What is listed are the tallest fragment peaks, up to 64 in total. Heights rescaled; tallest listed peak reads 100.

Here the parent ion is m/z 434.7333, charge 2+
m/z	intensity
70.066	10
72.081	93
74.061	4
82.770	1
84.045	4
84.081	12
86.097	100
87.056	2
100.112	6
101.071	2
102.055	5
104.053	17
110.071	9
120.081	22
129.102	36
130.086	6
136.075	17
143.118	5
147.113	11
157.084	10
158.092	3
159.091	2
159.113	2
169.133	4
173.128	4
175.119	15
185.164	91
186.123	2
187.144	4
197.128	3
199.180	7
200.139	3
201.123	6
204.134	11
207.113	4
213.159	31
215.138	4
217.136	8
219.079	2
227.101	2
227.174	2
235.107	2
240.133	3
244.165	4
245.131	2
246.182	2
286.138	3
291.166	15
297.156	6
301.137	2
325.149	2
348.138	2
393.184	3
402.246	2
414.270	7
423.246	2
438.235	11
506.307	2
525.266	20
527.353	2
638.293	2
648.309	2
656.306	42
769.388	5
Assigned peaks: 72.081 immonium V, 84.081 immonium K-NH3, 86.097 immonium L/I, 104.053 immonium M, 120.081 immonium F, 129.102 y1-H2O, 130.086 y1-NH3, 147.113 y1, 185.164 a2, 186.123 y2-H2O, 204.134 y2, 207.113 internal-SF-CO, 213.159 b2, 217.136 internal-LM-CO, 219.079 internal-MS, 235.107 internal-SF, 245.131 internal-LM, 291.166 y3, 438.235 y4, 525.266 y5, 638.293 y6-H2O, 656.306 y6, 769.388 y7
Candidates, best first:
1. VLMSFSGK: very high
Modifications: none; Formula: C39H65N9O11S; Theoretical neutral mass: 867.4524 Da; Error: -0.4 ppm; Cleavages seen: 7 of 7; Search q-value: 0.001; Stretches of unproven order: none

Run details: Digest: trypsin.